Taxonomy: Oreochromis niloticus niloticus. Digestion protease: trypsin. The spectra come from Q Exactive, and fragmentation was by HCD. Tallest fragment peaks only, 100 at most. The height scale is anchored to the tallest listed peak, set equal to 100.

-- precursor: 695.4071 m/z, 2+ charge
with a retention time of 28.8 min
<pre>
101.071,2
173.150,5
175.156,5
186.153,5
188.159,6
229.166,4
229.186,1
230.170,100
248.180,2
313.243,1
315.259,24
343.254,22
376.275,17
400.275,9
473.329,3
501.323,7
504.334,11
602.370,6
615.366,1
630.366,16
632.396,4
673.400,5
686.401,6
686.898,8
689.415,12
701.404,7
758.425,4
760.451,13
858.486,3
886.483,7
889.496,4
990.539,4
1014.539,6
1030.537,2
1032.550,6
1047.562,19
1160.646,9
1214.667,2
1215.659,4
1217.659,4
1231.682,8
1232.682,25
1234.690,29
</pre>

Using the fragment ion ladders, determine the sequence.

The precursor appears at m/z 695.4071 with charge 2+; its neutral mass is 1388.800 Da.

The y series goes from the C-terminus, and its starting value is water plus a proton (19.018):
y1 376.275: +357.257 = K(+229.16)
y2 504.334: +128.059 = Q
y3 632.396: +128.062 = Q
y4 689.415: +57.019 = G
y5 760.451: +71.036 = A
y6 889.496: +129.045 = E
y7 990.539: +101.043 = T
y8 1047.562: +57.023 = G
Intact peptide (MH+) less the final y ion: 342.24 = L/I with the terminal +229.16

b ladder (N-terminus first), start = proton (1.007):
b1 343.254: +342.247 = L/I with the terminal +229.16
b2 400.275: +57.021 = G
b3 501.323: +101.048 = T
b4 630.366: +129.043 = E
b5 701.404: +71.038 = A
b6 758.425: +57.021 = G
b7 886.483: +128.058 = Q
b8 1014.539: +128.056 = Q
Beyond the last b ion, up to the whole peptide (MH+, less water): 357.26 = K(+229.16)

matched_peptide = [TMT6plex]-IGTEAGQQK[TMT6plex]; calculated_mass = 1388.803 Da. These steps cannot tell L from I.

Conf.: firm
Marked peaks: immonium Q 101.071; whole tag 230.170; a1 315.259; b1 343.254; y1 376.275; b2 400.275; a3 473.329; b3 501.323; y2 504.334; a4 602.370; y3-NH3 615.366; b4 630.366; y3 632.396; precursor-H2O^2 686.401; precursor-NH3^2 686.898; y4 689.415; b5 701.404; b6 758.425; y5 760.451; a7 858.486; b7 886.483; y6 889.496; y7 990.539; b8 1014.539; y8-NH3 1030.537; y8 1047.562